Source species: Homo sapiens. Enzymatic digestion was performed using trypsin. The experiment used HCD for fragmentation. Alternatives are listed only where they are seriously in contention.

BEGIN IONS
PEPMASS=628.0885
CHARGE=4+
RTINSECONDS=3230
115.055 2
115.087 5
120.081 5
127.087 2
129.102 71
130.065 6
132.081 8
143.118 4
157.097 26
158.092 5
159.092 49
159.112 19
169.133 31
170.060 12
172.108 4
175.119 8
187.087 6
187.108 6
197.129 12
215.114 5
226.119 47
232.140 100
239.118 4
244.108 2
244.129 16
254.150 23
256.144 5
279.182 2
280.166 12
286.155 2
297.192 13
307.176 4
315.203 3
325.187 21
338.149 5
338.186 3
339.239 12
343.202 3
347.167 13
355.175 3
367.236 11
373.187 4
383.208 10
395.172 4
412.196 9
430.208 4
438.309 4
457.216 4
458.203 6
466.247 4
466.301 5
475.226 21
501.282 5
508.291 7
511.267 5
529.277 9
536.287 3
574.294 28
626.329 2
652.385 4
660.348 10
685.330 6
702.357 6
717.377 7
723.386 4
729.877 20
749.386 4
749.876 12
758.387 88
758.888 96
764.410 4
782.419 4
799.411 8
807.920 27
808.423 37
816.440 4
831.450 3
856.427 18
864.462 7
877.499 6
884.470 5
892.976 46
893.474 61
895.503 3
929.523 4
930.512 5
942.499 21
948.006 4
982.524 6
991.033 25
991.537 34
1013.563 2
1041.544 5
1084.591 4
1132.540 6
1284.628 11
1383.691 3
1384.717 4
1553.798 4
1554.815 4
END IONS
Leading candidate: GVSVWPVGLVGGLRFEGPQVQDGR
How sure: almost certain, 99%
Theoretical neutral mass: 2508.3237 Da | Mass error: +0.5 ppm | Precursor neutral mass: 2508.325 Da | Order not fixed by the main ion series: G1-V2, V4-W5, G12-R14, F15-E16
Peak labels:
175.12 → y1 +R
232.14 → y2 +G
347.17 → y3 +D
475.23 → y4 +Q
574.29 → y5 +V
702.36 → y6 +Q
799.41 → y7 +P
856.43 → y8 +G
1132.54 → y10 +FE
729.88 → y13++ +GLR
758.39 → y14++ +G
807.92 → y15++ +V
864.46 → y16++ +L
892.98 → y17++ +G
991.03 → y19++ +PV
157.10 → b2 +GV
244.13 → b3 +S
529.28 → b5 +VW
626.33 → b6 +P
782.42 → b8 +VG
895.50 → b9 +L
158.09 → y1-NH3
215.11 → y2-NH3
457.22 → y4-H2O
458.20 → y4-NH3
685.33 → y6-NH3
749.39 → y14-H2O++
749.88 → y14-NH3++
982.52 → y19-NH3++
226.12 → b3-H2O
325.19 → b4-H2O
511.27 → b5-H2O
764.41 → b8-H2O
877.50 → b9-H2O
129.10 → a2
501.28 → a5
159.11 → int. VS-CO
169.13 → int. PV-CO
187.11 → int. VS
197.13 → int. PV
254.15 → int. PVG
286.16 → int. VW
355.18 → int. SVW-H2O
367.24 → int. PVGL
373.19 → int. SVW
383.21 → int. VWP
466.30 → int. PVGLV
120.08 → imm(F)
159.09 → imm(W)
758.89 → y14++ isotope
808.42 → y15++ isotope
893.47 → y17++ isotope
991.54 → y19++ isotope